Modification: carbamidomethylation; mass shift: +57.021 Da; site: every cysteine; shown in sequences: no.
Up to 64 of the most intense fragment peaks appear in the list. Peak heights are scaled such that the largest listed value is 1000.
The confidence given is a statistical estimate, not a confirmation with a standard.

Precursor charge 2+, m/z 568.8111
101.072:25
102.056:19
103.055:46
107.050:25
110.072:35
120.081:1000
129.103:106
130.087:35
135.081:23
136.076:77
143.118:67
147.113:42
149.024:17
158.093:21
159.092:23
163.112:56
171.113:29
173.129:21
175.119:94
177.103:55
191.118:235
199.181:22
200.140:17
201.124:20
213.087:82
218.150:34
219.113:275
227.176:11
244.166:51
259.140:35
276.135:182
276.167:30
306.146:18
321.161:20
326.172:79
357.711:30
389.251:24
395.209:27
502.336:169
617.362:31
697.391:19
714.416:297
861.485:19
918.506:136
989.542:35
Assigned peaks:
175.12 → y1 +R
276.17 → y2 +T
389.25 → y3 +I
502.34 → y4 +L
617.36 → y5 +D
714.42 → y6 +P
357.71 → y6++
861.49 → y7 +F
918.51 → y8 +G
989.54 → y9 +A
219.11 → b2 +FA
276.14 → b3 +G
158.09 → y1-NH3
259.14 → y2-NH3
697.39 → y6-NH3
191.12 → a2
199.18 → internal LI-CO
213.09 → internal PD
227.18 → internal LI
326.17 → internal PDL
120.08 → Imm-F
Likeliest peptide: FAGFPDLITR
Assignment confidence: 99%
PTMs: none; Monoisotopic mass: 1135.6026 Da; Bonds covered: 9 of 9; Species: Equus caballus; Measured neutral mass: 1135.608 Da

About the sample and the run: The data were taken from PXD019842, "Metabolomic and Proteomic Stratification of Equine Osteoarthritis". The sample derives from Equus caballus. Conditions of this sample: material: synovial fluid; extract: native (no depletion). Proteins were cut into peptides with trypsin. The measurements were made on Q Exactive.